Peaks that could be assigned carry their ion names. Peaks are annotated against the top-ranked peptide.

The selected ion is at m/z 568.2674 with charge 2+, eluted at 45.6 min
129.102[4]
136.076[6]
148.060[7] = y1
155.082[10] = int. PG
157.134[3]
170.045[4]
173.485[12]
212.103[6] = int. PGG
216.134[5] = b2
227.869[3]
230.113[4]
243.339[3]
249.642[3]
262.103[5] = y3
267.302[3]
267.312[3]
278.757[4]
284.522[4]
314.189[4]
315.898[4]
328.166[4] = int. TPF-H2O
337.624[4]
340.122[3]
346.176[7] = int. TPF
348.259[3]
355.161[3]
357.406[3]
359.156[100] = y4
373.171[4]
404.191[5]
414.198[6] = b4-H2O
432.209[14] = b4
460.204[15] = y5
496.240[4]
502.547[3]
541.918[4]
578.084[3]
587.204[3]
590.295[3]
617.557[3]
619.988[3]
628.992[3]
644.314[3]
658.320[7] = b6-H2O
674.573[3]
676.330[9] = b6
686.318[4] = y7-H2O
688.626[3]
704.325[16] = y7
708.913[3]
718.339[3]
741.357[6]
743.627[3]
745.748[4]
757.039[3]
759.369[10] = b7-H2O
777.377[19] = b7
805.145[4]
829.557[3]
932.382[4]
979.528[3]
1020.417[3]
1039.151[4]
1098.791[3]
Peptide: SKDTPFTPGGE
Est. probability: 0.99
Mods: none | Precursor error: +0.8 ppm | Share of listed intensity explained: 58% | Cleavages seen: 6 of 10 | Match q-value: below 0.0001 | Source protein: Dynein 11 kDa light chain, flagellar outer arm (Q39579)

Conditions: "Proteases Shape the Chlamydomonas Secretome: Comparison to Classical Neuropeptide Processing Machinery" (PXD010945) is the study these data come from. The analysed material came from Chlamydomonas reinhardtii. Conditions of this sample: material: soluble secretome of mating gametes; extract: SDS-PAGE gel slice, tryptic digest. Protease used: trypsin. Measurements were performed with Orbitrap Fusion as the instrument.